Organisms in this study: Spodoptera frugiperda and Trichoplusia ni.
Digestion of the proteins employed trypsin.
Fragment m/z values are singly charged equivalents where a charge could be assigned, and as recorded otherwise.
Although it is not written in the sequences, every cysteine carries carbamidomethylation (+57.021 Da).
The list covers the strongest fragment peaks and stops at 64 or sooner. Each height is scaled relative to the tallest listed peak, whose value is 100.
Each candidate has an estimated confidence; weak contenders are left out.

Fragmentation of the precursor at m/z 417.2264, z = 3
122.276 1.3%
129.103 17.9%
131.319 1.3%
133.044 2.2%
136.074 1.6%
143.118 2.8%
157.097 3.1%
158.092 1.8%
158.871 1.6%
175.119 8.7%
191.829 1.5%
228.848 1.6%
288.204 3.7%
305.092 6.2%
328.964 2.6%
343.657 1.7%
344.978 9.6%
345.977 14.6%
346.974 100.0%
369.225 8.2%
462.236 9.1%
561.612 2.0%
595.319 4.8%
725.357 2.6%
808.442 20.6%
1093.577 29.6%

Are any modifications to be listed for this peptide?
No, none to report.

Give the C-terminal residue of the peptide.
Arginine (R).

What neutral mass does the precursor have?
The expression (m/z − 1.00728) × 3 evaluates to 1248.657 Da.

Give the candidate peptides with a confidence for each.
GVAVDGRPEPPR, 99%

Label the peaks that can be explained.
175.119 → y1
369.225 → y3
595.319 → y5
808.442 → y7
462.236 → y8^2
1093.577 → y10
157.097 → b2
158.092 → y1-NH3
129.103 → a2

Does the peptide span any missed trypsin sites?
No, none.

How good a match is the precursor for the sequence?
The calculated m/z equals 417.2264; accordingly, the error equals -0.1 ppm.

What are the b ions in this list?
b2.